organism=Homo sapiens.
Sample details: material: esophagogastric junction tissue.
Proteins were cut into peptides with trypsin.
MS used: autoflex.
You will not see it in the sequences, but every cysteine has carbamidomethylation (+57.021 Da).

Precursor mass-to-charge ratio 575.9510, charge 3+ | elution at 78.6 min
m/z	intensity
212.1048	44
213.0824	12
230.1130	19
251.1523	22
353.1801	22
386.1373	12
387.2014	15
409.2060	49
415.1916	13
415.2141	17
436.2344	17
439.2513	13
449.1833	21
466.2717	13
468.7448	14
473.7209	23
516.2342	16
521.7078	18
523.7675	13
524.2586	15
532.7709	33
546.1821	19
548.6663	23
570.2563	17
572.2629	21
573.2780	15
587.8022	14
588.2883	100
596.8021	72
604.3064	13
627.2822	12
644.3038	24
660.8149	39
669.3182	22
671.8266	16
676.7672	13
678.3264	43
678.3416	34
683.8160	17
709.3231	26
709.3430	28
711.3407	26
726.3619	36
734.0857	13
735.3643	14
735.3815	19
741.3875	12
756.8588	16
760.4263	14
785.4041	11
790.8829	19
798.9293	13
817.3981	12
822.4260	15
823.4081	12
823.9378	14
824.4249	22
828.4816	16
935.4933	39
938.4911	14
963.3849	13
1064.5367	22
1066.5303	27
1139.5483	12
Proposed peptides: {"EQLYQEIIHYFDK": "99%"}
Mods: none; Calculated monoisotopic mass: 1724.8410 Da; Explained intensity: 41%; Bond coverage: 7 of 12; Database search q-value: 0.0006; From protein: Dedicator of cytokinesis protein 1 (DOCK1, Q14185); Protein positions: 1274-1286; Measured neutral mass: 1724.831 Da
Annotated peaks: 230.11 -> a2+, 353.18 -> b3-H2O+, 409.21 -> y3+, 516.23 -> b4-H2O+, 523.77 -> y8-H2O++, 524.26 -> y8-NH3++, 532.77 -> y8++, 572.26 -> y4+, 587.80 -> y9-H2O++, 588.29 -> y9-NH3++, 596.80 -> y9++, 644.30 -> b5-H2O+, 669.32 -> y10-H2O++, 678.34 -> y10++, 709.32 -> y5+, 726.36 -> y11-NH3++, 935.49 -> y7+, 1064.54 -> y8+